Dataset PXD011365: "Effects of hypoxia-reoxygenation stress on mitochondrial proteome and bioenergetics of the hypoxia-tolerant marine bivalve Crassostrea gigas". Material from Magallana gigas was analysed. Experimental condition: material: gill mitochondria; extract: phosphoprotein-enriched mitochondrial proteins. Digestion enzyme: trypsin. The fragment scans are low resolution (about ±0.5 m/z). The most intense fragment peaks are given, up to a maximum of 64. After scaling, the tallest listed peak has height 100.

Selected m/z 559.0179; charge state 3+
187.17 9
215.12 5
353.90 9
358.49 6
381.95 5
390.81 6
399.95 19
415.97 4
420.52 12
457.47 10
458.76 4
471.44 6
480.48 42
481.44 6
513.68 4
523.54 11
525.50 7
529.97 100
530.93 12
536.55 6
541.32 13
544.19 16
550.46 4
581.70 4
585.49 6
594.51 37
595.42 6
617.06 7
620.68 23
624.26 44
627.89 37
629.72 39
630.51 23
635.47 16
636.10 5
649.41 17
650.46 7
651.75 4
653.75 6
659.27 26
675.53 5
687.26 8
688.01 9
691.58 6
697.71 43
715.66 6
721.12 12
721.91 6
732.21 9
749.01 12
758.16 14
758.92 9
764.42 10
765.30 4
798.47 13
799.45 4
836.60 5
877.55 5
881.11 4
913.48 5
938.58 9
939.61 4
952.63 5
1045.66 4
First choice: VLIPLLLDPDNLIVK
Conf.: 0.90
Formula: C80H139N17O21; Monoisotopic mass: 1674.0331 Da; Share of listed intensity explained: 16%; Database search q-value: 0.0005; Neutral mass: 1674.032 Da
Marked peaks: 798.47: y7+ | 399.95: y7++ | 913.48: y8+ | 457.47: y8++ | 675.53: y12++ | 732.21: y13++ | 649.41: b6+ | 381.95: b7++ | 877.55: b8+ | 659.27: b12++ | 715.66: b13++ | 650.46: b6+ isotope | 799.45: y7+ isotope